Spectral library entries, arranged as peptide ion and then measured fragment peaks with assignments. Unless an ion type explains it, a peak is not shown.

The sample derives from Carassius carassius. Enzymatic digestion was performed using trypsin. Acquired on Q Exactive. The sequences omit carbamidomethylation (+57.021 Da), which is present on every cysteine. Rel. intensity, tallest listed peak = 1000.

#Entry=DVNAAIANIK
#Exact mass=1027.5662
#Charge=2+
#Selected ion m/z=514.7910
158.092 : 70 int(NA-28)
186.087 : 81 int(NA)
187.107 : 1000 a2
215.102 : 119 b2
257.124 : 94 int(NAA)
329.145 : 99 b3
445.275 : 385 y4
558.360 : 387 y5
629.395 : 647 y6
700.430 : 204 y7
814.477 : 617 y8
Confidence: 0.99

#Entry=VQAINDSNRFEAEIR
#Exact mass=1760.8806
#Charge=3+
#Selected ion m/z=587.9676
175.118 : 39 y1
211.108 : 27 b2-17
228.134 : 80 b2
288.203 : 107 y2
561.282 : 31 y9^2
675.821 : 53 y11^2
764.403 : 26 y6
831.905 : 40 y14^2
1463.731 : 76 y12
1534.755 : 1000 y13
1645.784 : 193 y14-17
Confidence: 0.99

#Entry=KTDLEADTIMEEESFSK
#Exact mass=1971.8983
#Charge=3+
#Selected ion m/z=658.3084
207.113 : 522 int(SF-28)
234.144 : 62 y2
235.107 : 177 int(SF)
241.082 : 45 int(EE-18)
243.133 : 28 int(LE)
259.093 : 41 int(EE)
261.089 : 74 int(ME)
363.202 : 31 y3-18
381.212 : 74 y3
428.708 : 41 b8-18^2
468.245 : 214 y4
493.713 : 67 y8^2
587.303 : 86 b5
597.282 : 216 y5
726.324 : 539 y6
773.366 : 274 b7
855.371 : 782 y7
856.394 : 572 b8-18
874.414 : 938 b8
969.481 : 184 b9-18
986.410 : 1000 y8
Confidence: 0.99